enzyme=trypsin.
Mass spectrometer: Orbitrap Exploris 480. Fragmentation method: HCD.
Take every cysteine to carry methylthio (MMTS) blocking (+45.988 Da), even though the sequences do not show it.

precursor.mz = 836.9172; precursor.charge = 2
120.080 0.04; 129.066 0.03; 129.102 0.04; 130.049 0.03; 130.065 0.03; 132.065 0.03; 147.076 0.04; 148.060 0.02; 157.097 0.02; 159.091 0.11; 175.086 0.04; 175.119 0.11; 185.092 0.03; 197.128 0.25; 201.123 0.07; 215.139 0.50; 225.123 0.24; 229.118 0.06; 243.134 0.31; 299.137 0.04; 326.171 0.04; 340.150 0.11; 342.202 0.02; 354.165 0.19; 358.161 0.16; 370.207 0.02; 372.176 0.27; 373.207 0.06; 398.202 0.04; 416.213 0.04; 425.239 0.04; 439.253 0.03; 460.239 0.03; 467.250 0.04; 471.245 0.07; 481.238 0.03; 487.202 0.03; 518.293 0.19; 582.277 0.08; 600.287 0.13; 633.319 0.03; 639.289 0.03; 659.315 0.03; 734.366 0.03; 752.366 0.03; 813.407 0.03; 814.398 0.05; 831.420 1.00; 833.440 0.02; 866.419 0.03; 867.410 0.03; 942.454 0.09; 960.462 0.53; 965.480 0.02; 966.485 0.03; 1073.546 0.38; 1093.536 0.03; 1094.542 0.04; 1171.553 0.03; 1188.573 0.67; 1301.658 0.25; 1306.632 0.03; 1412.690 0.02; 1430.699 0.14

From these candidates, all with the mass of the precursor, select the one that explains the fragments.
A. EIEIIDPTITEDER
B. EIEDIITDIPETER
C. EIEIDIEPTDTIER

Option C.

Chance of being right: 99%
Fragment matches: 175.12 -> y1; 518.29 -> y4; 633.32 -> y5; 734.37 -> y6; 831.42 -> y7; 416.21 -> y7^2+; 960.46 -> y8; 1073.55 -> y9; 1188.57 -> y10; 1301.66 -> y11; 1430.70 -> y12; 243.13 -> b2; 372.18 -> b3; 600.29 -> b5; 813.41 -> y7-H2O; 814.40 -> y7-NH3; 942.45 -> y8-H2O; 1171.55 -> y10-NH3; 1412.69 -> y12-H2O; 225.12 -> b2-H2O; 354.17 -> b3-H2O; 467.25 -> b4-H2O; 582.28 -> b5-H2O; 215.14 -> a2; 201.12 -> internal ID-CO; 229.12 -> internal ID; 340.15 -> internal EID-H2O; 342.20 -> internal IDI; 358.16 -> internal EID; 471.25 -> internal IEID